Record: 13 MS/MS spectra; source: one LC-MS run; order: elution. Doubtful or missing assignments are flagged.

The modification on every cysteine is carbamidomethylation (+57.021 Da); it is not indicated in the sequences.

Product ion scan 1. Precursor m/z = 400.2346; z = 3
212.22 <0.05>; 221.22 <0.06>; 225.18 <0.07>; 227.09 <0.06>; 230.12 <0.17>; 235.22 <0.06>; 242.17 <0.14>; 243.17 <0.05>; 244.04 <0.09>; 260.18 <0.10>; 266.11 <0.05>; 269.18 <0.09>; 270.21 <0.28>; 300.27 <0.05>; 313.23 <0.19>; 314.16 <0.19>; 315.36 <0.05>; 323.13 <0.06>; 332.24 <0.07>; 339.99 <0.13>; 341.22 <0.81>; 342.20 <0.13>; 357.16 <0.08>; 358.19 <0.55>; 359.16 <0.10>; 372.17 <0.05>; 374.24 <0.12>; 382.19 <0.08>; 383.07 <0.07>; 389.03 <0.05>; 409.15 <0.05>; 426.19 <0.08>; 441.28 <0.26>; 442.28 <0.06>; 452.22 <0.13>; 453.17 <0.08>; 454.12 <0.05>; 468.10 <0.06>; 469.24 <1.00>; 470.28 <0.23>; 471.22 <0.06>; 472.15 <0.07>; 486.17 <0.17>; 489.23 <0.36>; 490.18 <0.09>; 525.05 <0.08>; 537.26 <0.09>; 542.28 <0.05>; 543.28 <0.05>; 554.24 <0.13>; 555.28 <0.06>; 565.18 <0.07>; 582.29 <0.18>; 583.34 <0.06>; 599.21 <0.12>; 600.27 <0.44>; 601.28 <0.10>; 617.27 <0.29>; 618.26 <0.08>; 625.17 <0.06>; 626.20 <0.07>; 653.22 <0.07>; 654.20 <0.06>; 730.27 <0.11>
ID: RIAQLQDNIK
Confidence: high
Formula: C51H91N17O16 | Calculated mass: 1197.6830 Da | Precursor error: -0.8 ppm | Cleavages seen: 7 of 9 | Protein: Uncharacterized protein YceH (yceH, O34833)
What each peak is:
260.18 y2 +IK
374.24 y3 +N
489.23 y4 +D
617.27 y5 +Q
730.27 y6 +L
270.21 b2 +RI
341.22 b3 +A
469.24 b4 +Q
582.29 b5 +L
600.27 y5-NH3
452.22 b4-NH3
313.23 a3
441.28 a4
242.17 a2 or y2-H2O
490.18 y4 M+1
583.34 b5 M+1
601.28 y5-NH3 M+1
618.26 y5 M+1

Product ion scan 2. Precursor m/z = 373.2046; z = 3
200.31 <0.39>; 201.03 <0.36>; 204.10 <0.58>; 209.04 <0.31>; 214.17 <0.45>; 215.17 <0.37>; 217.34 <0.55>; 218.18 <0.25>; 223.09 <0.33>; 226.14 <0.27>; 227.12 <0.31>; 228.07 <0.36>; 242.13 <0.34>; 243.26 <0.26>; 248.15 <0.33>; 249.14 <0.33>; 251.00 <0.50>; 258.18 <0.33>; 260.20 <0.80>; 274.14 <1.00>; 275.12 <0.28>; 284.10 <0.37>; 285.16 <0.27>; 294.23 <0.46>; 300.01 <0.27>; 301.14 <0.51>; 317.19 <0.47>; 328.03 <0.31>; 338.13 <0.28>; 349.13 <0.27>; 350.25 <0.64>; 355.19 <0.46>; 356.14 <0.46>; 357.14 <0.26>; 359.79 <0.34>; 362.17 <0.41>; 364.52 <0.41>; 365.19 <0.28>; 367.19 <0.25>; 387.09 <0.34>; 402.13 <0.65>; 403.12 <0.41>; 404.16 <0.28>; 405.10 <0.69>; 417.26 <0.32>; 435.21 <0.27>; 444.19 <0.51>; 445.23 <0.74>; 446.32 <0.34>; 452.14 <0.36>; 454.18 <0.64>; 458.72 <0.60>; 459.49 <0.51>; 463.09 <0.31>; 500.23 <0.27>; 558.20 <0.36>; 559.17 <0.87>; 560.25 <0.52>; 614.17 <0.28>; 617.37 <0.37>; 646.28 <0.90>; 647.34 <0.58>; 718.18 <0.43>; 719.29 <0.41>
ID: NITATYHIGK
Confidence: high
Formula: C50H80N14O15 | Calculated mass: 1116.5928 Da | Precursor error: -0.7 ppm | Cleavages seen: 6 of 9 | Protein: Endospore coat-associated protein YheC (yheC, O07544)
What each peak is:
204.10 y2 +GK
317.19 y3 +I
454.18 y4 +H
617.37 y5 +Y
359.79 y6++ +T
228.07 b2 +NI
251.00 b5++ +TAT
301.14 a3
367.19 precursor-H2O+++

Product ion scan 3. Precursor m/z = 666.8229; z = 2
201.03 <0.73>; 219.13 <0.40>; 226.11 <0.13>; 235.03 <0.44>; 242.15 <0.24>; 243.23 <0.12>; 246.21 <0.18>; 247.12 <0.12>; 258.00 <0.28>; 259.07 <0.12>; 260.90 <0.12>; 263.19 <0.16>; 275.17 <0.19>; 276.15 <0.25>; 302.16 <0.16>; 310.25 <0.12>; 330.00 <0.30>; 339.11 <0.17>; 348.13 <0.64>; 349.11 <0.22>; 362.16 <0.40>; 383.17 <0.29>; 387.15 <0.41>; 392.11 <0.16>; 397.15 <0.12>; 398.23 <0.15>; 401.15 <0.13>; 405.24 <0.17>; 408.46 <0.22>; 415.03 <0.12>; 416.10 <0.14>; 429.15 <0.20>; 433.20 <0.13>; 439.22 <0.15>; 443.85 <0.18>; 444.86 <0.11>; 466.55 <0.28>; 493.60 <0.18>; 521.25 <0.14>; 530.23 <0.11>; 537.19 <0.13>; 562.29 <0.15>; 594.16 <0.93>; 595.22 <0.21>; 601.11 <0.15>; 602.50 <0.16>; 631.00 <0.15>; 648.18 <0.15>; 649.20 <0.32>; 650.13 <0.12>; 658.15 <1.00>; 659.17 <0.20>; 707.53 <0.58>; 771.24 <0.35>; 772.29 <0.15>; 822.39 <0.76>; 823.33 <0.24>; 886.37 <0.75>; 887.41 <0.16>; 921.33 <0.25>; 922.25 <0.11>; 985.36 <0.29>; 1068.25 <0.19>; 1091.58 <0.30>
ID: EAFVDIGAM[+15.9949]HAR
Confidence: high
Formula: C57H89N17O18S | Calculated mass: 1331.6292 Da | Precursor error: +1.5 ppm | Cleavages seen: 9 of 11 | Protein: Uncharacterized protein YwhD (ywhD, P70996)
What each peak is:
246.21 y2 +AR
383.17 y3 +H
530.23 y4 +M[+15.9949]
601.11 y5 +A
771.24 y7 +IG
886.37 y8 +D
443.85 y8++
985.36 y9 +V
602.50 y11++ +AF
201.03 b2 +EA
348.13 b3 +F
562.29 b5 +VD
429.15 b4-H2O
772.29 y7 M+1
887.41 y8 M+1

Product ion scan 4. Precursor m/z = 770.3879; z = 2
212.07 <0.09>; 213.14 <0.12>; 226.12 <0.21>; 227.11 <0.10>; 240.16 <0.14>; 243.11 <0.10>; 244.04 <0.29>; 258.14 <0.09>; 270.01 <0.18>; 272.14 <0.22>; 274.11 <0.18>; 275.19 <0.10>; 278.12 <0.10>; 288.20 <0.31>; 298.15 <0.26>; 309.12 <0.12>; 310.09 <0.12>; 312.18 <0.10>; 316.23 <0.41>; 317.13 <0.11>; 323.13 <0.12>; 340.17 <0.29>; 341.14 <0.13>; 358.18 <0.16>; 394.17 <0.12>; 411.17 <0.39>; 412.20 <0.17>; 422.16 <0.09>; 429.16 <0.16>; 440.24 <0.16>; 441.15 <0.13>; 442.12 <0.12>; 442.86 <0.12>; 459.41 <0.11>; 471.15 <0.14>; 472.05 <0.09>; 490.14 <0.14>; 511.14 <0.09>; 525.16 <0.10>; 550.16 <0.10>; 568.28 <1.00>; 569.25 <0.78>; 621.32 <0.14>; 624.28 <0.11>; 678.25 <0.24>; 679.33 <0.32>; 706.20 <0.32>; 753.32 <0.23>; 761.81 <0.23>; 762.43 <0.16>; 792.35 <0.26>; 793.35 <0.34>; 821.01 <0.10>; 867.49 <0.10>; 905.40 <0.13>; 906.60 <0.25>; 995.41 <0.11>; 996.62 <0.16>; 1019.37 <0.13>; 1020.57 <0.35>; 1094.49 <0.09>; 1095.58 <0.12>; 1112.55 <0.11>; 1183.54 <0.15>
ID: ENNYNLNGPIHVR
Confidence: high
Formula: C66H102N22O21 | Calculated mass: 1538.7590 Da | Precursor error: +1.5 ppm | Cleavages seen: 10 of 12 | Protein: Chitosanase (csn, O07921)
What each peak is:
274.11 y2 +VR
411.17 y3 +H
621.32 y5 +PI
678.25 y6 +G
792.35 y7 +N
905.40 y8 +L
1019.37 y9 +N
706.20 y12++ +NNY
244.04 b2 +EN
358.18 b3 +N
394.17 y3-NH3

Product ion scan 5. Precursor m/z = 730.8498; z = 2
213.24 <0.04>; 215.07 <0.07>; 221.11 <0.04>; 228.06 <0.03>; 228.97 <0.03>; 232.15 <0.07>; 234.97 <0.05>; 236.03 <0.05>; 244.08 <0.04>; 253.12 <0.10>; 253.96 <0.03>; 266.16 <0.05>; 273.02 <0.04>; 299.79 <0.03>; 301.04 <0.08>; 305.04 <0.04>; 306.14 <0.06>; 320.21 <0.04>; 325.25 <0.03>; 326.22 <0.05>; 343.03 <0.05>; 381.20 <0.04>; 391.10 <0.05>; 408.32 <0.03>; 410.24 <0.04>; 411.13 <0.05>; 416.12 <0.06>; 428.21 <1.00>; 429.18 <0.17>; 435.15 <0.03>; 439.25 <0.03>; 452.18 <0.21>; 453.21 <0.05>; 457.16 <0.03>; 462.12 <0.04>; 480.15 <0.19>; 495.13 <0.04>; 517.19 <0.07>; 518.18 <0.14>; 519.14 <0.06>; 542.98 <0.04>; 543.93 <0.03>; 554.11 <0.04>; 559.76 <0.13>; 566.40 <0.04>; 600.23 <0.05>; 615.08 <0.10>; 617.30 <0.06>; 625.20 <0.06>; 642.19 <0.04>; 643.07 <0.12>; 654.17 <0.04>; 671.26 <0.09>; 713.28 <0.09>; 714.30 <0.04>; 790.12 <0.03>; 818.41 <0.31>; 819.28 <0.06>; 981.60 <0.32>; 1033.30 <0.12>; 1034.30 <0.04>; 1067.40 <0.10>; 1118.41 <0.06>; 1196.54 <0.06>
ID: AGVDHYFQDPVGR
Confidence: high
Formula: C65H93N19O20 | Calculated mass: 1459.6844 Da | Precursor error: +0.4 ppm | Cleavages seen: 7 of 12 | Protein: Putative gamma-glutamylcyclotransferase YkqA (ykqA, P39759)
What each peak is:
232.15 y2 +GR
428.21 y4 +PV
671.26 y6 +QD
818.41 y7 +F
981.60 y8 +Y
1118.41 y9 +H
559.76 y9++
617.30 y10++ +D
228.06 b3 +AGV
343.03 b4 +D
480.15 b5 +H
643.07 b6 +Y
1033.30 b9 +FQD
215.07 y2-NH3
411.13 y4-NH3
654.17 y6-NH3
462.12 b5-H2O
625.20 b6-H2O
452.18 a5
615.08 b11++ or a6
429.18 y4 M+1
819.28 y7 M+1
1034.30 b9 M+1

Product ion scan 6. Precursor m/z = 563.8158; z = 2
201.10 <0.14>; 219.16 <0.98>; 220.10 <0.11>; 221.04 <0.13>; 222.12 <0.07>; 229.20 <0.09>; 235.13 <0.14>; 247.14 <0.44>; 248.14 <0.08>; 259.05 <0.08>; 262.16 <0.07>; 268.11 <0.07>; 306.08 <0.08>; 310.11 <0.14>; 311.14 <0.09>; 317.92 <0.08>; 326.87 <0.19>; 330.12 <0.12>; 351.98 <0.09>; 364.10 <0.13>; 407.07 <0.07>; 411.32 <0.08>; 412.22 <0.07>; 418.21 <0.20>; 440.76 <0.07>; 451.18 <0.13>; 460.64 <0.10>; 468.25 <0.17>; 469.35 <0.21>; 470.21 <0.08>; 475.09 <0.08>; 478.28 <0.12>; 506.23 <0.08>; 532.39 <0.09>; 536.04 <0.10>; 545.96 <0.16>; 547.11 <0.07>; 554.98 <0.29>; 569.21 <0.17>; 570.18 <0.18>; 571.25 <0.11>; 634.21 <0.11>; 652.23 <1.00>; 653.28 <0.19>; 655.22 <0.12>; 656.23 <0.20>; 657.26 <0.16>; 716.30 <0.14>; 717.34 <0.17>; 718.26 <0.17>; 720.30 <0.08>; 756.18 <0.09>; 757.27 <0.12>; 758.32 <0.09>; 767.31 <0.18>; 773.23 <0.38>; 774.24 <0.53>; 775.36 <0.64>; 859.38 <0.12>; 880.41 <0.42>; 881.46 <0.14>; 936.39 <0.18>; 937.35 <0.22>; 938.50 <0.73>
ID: FVIDPHGTLK
Confidence: fairly high
Formula: C53H83N13O14 | Calculated mass: 1125.6182 Da | Precursor error: -1.1 ppm | Cleavages seen: 4 of 9 | Protein: Glutathione-independent formaldehyde dehydrogenase (yycR, Q45604)
What each peak is:
418.21 y4
652.23 y6 +PH
767.31 y7 +D
880.41 y8 +I
440.76 y8++
247.14 b2 +FV
475.09 b4 +ID
219.16 a2
554.98 precursor-H2O++
653.28 y6 M+1
881.46 y8 M+1

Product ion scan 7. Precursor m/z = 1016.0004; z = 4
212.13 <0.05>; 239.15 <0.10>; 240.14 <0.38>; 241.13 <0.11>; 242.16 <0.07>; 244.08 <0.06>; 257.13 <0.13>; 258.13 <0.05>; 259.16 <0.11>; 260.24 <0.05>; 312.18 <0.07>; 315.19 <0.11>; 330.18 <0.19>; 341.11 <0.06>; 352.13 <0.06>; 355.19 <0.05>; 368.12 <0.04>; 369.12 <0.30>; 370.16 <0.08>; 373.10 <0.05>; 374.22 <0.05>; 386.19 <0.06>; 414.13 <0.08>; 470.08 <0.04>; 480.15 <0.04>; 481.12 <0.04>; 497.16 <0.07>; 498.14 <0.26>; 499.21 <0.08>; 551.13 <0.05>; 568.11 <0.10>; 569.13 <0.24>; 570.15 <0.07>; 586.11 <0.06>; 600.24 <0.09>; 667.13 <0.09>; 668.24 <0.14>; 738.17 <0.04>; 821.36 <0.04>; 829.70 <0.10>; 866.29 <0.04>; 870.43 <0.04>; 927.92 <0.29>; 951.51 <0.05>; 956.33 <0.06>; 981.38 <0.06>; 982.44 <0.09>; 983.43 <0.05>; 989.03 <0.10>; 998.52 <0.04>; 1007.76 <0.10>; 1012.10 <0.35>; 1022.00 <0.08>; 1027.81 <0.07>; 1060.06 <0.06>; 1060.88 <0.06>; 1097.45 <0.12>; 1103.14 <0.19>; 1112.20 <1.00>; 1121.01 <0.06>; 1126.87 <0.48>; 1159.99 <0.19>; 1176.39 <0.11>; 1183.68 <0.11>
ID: QQEEAVAQDVLQEDQKPAAEPVSQQTQEAREPENIK
Confidence: fairly high
Formula: C169H274N50O66 | Calculated mass: 4059.9621 Da | Precursor error: +2.6 ppm | Cleavages seen: 6 of 35 | Protein: Spore coat protein O (cotO, O31622)
What each peak is:
600.24 y5
829.70 y14++
1027.81 y18++
257.13 b2 +QQ
386.19 b3 +E
586.11 b5 +EA
239.15 b2-H2O
240.14 b2-NH3
368.12 b3-H2O
369.12 b3-NH3
497.16 b4-H2O
498.14 b4-NH3
568.11 b5-H2O
569.13 b5-NH3
668.24 b6-NH3
981.38 b9-H2O
982.44 b9-NH3
370.16 b3-NH3 M+1
499.21 b4-NH3 M+1
570.15 b5-NH3 M+1
983.43 b9-NH3 M+1

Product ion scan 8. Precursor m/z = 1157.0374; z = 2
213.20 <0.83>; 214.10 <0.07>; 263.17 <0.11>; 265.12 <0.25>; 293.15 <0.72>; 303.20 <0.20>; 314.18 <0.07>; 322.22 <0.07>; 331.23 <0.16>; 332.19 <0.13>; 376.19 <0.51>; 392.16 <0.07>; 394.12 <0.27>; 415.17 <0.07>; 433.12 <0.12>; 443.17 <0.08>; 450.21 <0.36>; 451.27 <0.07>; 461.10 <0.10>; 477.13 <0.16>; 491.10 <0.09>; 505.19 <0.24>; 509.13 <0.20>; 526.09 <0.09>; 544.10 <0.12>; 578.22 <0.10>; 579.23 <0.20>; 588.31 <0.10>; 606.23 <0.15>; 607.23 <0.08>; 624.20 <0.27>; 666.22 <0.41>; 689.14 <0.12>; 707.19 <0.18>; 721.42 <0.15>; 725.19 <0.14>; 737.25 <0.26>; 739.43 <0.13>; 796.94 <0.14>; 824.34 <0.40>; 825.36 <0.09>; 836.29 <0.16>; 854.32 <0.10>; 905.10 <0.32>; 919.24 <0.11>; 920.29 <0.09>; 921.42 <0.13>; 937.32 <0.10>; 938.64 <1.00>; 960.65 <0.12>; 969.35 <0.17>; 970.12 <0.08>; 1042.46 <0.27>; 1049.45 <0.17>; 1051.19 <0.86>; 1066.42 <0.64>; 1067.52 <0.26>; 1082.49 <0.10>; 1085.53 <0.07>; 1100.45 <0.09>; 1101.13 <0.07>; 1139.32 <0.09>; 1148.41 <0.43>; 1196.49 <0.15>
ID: LVYETDDTYFQNSASEFRK
Confidence: high
Formula: C103H149N25O36 | Calculated mass: 2312.0597 Da | Precursor error: +0.2 ppm | Cleavages seen: 15 of 18 | Protein: Bifunctional homocysteine S-methyltransferase/5,10-methylenetetrahydrofolate reductase (yitJ, O06745)
What each peak is:
303.20 y2 +RK
450.21 y3 +F
579.23 y4 +E
666.22 y5 +S
737.25 y6 +A
824.34 y7 +S
1066.42 y9 +QN
739.43 y12++ +TYF
796.94 y13++ +D
854.32 y14++ +D
905.10 y15++ +T
969.35 y16++ +E
1051.19 y17++ +Y
213.20 b2 +LV
376.19 b3 +Y
505.19 b4 +E
606.23 b5 +T
836.29 b7 +DD
937.32 b8 +T
1100.45 b9 +Y
921.42 y8-NH3
1049.45 y9-NH3
1196.49 y10-NH3
588.31 b5-H2O
919.24 b8-H2O
1082.49 b9-H2O
477.13 a4
578.22 a5
451.27 y3 M+1
825.36 y7 M+1
1067.52 y9 M+1

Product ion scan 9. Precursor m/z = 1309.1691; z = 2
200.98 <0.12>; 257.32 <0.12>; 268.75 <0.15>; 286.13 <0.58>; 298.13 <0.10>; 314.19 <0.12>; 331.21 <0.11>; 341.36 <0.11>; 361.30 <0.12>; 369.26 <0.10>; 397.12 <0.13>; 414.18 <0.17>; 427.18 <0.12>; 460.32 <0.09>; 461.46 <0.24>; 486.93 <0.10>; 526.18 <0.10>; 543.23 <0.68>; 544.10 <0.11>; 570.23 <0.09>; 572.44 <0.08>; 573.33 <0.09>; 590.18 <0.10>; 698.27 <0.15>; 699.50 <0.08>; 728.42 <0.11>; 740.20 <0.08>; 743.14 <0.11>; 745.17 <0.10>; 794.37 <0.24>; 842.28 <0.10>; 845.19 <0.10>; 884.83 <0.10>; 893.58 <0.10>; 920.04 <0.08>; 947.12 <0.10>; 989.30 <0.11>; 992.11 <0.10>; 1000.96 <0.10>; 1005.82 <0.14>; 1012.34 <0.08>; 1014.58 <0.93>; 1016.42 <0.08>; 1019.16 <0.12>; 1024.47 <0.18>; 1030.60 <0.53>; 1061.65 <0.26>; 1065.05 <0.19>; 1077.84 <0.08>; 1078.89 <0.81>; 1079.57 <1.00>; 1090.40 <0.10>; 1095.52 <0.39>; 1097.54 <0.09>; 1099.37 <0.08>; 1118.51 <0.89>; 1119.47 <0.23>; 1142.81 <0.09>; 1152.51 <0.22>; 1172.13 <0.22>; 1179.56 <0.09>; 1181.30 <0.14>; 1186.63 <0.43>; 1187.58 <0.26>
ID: REGAEVTFVELAERPTIEEWQK
Confidence: high
Formula: C116H181N31O38 | Calculated mass: 2616.3184 Da | Precursor error: +2.0 ppm | Cleavages seen: 8 of 21 | Protein: Isochorismatase (dhbB, P45743)
What each peak is:
590.18 y4
1030.60 y8
1186.63 y9 +R
286.13 b2 +RE
414.18 b4 +GA
543.23 b5 +E
1118.51 b10
1014.58 b18++
1078.89 b19++ +E
397.12 b4-NH3
526.18 b5-NH3
544.10 b5 M+1
1119.47 b10 M+1
1187.58 y9 M+1

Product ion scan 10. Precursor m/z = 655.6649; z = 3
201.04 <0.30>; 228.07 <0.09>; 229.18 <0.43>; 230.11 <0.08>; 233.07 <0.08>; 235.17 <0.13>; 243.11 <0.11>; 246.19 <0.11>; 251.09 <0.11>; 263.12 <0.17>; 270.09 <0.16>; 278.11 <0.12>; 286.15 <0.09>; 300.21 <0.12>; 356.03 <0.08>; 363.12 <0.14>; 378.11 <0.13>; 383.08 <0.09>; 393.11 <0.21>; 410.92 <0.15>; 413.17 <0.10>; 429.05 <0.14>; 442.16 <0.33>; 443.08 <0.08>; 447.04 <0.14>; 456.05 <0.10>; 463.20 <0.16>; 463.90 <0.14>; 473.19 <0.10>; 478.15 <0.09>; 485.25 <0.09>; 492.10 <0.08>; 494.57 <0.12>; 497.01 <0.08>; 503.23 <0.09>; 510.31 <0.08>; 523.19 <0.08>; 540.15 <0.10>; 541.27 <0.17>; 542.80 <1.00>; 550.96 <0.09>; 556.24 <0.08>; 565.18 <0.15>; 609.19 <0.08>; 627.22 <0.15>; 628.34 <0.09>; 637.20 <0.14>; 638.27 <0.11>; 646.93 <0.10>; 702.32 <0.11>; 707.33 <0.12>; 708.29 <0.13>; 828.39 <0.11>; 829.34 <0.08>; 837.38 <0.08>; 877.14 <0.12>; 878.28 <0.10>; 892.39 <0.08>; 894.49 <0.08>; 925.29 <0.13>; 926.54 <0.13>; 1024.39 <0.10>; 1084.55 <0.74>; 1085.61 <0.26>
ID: LDFDYGGIPGDLHFGLTK
Confidence: fairly high
Formula: C92H133N21O27 | Calculated mass: 1963.9680 Da | Precursor error: +2.5 ppm | Cleavages seen: 6 of 17 | Protein: Putative metal-sulfur cluster biosynthesis proteins YuaD (yuaD, O32079)
What each peak is:
565.18 y5
702.32 y6 +H
494.57 y9++ +GDL
1084.55 y10 +P
542.80 y10++
926.54 y17++
229.18 b2 +LD
473.19 b4-H2O
201.04 a2
1085.61 y10 M+1

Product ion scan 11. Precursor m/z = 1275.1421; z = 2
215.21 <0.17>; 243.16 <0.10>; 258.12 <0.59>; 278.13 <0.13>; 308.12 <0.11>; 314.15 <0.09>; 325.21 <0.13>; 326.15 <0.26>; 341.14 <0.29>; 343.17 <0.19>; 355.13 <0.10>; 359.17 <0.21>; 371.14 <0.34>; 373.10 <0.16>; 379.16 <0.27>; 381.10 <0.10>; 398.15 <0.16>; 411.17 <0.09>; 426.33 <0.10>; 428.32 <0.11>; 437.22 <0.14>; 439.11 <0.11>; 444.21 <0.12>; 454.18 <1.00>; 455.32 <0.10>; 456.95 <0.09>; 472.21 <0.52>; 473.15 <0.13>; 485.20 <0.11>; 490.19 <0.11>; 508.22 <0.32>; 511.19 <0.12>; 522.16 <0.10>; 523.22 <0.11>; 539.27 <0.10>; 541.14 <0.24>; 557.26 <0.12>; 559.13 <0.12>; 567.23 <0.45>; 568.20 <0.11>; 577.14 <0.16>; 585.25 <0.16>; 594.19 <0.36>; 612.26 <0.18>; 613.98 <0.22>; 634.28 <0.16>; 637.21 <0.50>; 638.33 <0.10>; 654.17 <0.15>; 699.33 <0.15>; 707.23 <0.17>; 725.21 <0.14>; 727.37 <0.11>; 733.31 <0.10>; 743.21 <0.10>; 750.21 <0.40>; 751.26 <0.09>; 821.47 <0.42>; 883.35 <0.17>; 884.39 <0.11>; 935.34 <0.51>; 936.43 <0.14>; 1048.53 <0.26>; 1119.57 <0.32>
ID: LKNEEIGVGFNAATGEWVNMIEK
Confidence: fairly high
Formula: C113H177N29O36S | Calculated mass: 2548.2632 Da | Precursor error: +2.5 ppm | Cleavages seen: 6 of 22 | Protein: Chaperonin GroEL (groEL, P28598)
What each peak is:
634.28 y5
733.31 y6 +V
1048.53 y8 +EW
485.20 b4
727.37 b6 +EI
883.35 b8 +GV
699.33 a6
884.39 b8 M+1

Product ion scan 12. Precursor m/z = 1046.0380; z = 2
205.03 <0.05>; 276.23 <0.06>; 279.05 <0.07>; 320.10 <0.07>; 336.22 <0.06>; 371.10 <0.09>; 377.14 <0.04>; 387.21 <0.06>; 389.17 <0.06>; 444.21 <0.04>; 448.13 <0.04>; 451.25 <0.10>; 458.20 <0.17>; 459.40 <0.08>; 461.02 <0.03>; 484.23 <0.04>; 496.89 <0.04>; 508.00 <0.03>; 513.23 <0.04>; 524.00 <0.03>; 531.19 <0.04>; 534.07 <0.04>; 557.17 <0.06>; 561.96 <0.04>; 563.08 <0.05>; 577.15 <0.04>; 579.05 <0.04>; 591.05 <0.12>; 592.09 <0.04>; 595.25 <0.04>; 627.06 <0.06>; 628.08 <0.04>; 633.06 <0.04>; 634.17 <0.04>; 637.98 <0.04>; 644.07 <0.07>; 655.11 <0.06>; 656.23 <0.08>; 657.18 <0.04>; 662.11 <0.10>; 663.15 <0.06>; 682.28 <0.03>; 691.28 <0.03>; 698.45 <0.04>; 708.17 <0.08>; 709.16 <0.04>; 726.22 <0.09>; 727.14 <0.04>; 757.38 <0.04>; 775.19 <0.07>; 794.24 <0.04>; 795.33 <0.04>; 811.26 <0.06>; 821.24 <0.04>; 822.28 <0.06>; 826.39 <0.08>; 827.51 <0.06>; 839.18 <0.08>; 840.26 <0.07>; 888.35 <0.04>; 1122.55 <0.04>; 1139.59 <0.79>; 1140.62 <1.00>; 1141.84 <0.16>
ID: M[+15.9949]MGDGFAILPSEGIVVSPVR
Confidence: low
Not ruled out: MM[+15.9949]GDGFAILPSEGIVVSPVR (very low)
Protein: PTS system glucose-specific EIICBA component (ptsG, P20166)
What each peak is, assuming the first:
371.10 y3 +PVR
458.20 y4 +S
557.17 y5 +V
656.23 y6 +V
826.39 y8 +GI
1139.59 y11 +PSE
279.05 b2 +M[+15.9949]M
451.25 b4 +GD
508.00 b5 +G
655.11 b6 +F
726.22 b7 +A
839.18 b8 +I
1122.55 y11-NH3
708.17 b7-H2O
821.24 b8-H2O
811.26 a8
657.18 y6 M+1
727.14 b7 M+1

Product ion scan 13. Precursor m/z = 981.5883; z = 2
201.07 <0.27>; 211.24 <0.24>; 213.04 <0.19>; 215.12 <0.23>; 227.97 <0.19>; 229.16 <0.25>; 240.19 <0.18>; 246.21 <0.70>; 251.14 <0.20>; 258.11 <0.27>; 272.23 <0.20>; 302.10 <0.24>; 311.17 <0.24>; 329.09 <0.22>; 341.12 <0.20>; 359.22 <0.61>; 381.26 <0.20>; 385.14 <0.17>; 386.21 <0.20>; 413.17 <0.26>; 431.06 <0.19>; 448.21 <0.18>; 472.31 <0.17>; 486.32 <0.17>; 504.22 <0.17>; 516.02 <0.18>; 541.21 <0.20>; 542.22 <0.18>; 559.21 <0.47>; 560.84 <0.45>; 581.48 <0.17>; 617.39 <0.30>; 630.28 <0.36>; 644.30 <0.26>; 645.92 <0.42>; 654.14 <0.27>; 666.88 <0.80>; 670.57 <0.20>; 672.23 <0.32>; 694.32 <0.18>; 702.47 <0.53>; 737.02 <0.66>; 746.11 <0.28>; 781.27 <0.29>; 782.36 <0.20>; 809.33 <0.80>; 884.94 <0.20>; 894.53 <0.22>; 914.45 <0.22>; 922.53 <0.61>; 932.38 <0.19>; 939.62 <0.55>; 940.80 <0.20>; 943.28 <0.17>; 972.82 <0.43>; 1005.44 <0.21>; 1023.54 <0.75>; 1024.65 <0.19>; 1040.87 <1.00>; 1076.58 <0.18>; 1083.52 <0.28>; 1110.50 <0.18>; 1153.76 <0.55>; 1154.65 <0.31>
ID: SLTEQLHITPLVASLLVK
Confidence: high
Formula: C90H156N22O26 | Calculated mass: 1961.1561 Da | Precursor error: +3.0 ppm | Cleavages seen: 14 of 17 | Protein: Single-stranded-DNA-specific exonuclease RecJ (recJ, O32044)
What each peak is:
246.21 y2 +VK
359.22 y3 +L
472.31 y4 +L
630.28 y6 +AS
939.62 y9 +PLV
1153.76 y11 +IT
645.92 y12++ +H
201.07 b2 +SL
302.10 b3 +T
431.06 b4 +E
559.21 b5 +Q
672.23 b6 +L
809.33 b7 +H
922.53 b8 +I
1023.54 b9 +T
560.84 b10++ +P
617.39 b11++ +L
666.88 b12++ +V
229.16 y2-NH3
341.12 y3-H2O
413.17 b4-H2O
541.21 b5-H2O
1005.44 b9-H2O
644.30 a6
894.53 a8
702.47 y13++ or b13++
972.82 precursor-H2O++
940.80 y9 M+1
1024.65 b9 M+1
1154.65 y11 M+1

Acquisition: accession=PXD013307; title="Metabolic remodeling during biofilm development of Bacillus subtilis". In terms of species, the sample is from Bacillus subtilis subsp. subtilis NCIB 3610 = ATCC 6051 = DSM 10. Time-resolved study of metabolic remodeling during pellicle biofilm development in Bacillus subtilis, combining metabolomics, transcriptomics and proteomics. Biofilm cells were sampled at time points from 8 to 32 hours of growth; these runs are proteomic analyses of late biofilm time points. Experimental condition: strain: NCIB 3610; material: pellicle biofilm cells; time: 28 h. The digestion used trypsin. The peptide ions were fragmented by HCD. MS2 resolution: low (0.5 m/z tolerance).